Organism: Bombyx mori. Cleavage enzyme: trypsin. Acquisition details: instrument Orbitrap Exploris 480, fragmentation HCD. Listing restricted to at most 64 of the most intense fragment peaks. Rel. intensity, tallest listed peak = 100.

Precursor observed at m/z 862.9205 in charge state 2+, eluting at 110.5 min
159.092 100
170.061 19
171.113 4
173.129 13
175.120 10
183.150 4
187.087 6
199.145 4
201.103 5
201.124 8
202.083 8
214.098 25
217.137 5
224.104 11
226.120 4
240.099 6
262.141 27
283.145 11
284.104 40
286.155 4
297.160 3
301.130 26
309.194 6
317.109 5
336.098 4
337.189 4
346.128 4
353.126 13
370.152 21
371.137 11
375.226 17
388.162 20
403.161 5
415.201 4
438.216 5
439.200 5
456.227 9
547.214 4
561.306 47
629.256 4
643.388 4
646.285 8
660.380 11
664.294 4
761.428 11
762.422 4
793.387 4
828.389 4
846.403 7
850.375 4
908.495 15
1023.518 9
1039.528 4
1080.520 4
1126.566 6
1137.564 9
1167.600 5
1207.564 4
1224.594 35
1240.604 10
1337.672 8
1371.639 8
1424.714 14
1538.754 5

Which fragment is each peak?
y2 +DK at 262.141, y3 +L at 375.226, y4 +W at 561.306, y5 +V at 660.380, y6 +T at 761.428, y7 +F at 908.495, y8 +D at 1023.518, y9 +N at 1137.564, y10 +S at 1224.594, y11 +I at 1337.672, y12 +S at 1424.714, y13 +N at 1538.754, b2 +WN at 301.130, b3 +S at 388.162, y10-NH3 at 1207.564, b2-NH3 at 284.104, b3-H2O at 370.152, b3-NH3 at 371.137, int SI-CO at 173.129, int SI at 201.124, int NS at 202.083, int VW at 286.155, int SND at 317.109, int WLD at 415.201, immonium W at 159.092

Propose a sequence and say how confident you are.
{"WNSISNDFTVWLDK": "near certain, 99%"}

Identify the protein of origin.
Nesprin-1 (A0A8R2LZE5), residues 743 to 756; the same sequence is also encoded elsewhere (other genes: 8).